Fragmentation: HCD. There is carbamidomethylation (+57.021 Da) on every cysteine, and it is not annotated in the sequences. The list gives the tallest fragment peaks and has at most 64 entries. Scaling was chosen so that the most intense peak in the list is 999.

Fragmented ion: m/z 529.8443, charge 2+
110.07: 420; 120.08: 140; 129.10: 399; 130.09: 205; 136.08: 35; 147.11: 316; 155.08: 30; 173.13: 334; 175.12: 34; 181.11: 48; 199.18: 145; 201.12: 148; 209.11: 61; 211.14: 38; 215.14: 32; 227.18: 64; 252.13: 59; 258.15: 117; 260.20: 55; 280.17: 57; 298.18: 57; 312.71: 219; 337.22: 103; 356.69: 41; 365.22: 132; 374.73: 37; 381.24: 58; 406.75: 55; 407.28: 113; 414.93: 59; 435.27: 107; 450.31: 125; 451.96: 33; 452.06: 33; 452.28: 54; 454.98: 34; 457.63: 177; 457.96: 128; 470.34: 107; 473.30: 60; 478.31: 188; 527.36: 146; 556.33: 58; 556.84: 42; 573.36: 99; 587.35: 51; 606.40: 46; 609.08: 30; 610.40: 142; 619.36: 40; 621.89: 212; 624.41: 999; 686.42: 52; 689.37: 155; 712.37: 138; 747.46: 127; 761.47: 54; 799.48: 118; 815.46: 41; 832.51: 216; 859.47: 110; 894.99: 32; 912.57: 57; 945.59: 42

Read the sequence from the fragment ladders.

The 2+ precursor at m/z 529.8443 corresponds to a neutral mass of 1057.674 Da.

In the y series, reading runs from the C-terminus and begins at water plus a proton (19.018):
y1 147.11: +128.09 = K
y2 260.20: +113.09 = L/I
y4 470.34: +210.14 = maybe L/I + P; order not shown
y5 527.36: +57.02 = G
y6 624.41: +97.05 = P
y7 761.47: +137.06 = H
y8 832.51: +71.04 = A
y9 945.59: +113.08 = L/I
Last y ion to whole peptide (MH+): 113.09 = L/I

The b ions, taken from the N-terminus, build up from a proton (1.007):
b2 227.18: +226.17 = maybe L/I + L/I
b4 435.27: +208.09 = maybe A + H; order not shown
b ion 799.48: +364.21 = a stretch of undetermined residues
b ion 912.57: +113.09 = L/I
Last b ion to MH+ minus water: 128.10 = K

These steps get as far as LLAHPG[gap 210.14]LK, leaving the gaps open. L is written for L/I.

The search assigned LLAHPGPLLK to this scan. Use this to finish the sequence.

Gap 210.14 -> PL (210.137)
Calculated mass 1057.665 Da; observed 1057.674 Da.

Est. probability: 99%
Fragment annotation:
m/z 110.07: imm. H
m/z 129.10: y1-H2O
m/z 130.09: y1-NH3
m/z 147.11: y1
m/z 155.08: internal PG
m/z 181.11: internal AH-CO
m/z 199.18: a2
m/z 209.11: internal AH
m/z 211.14: internal PL
m/z 227.18: b2
m/z 252.13: internal PGP
m/z 260.20: y2
m/z 312.71: y6(2+)
m/z 365.22: internal PGPL
m/z 381.24: y7(2+)
m/z 407.28: a4
m/z 435.27: b4
m/z 470.34: y4
m/z 473.30: y9(2+)
m/z 478.31: internal PGPLL
m/z 527.36: y5
m/z 624.41: y6
m/z 761.47: y7
m/z 799.48: b8
m/z 832.51: y8
m/z 912.57: b9
m/z 945.59: y9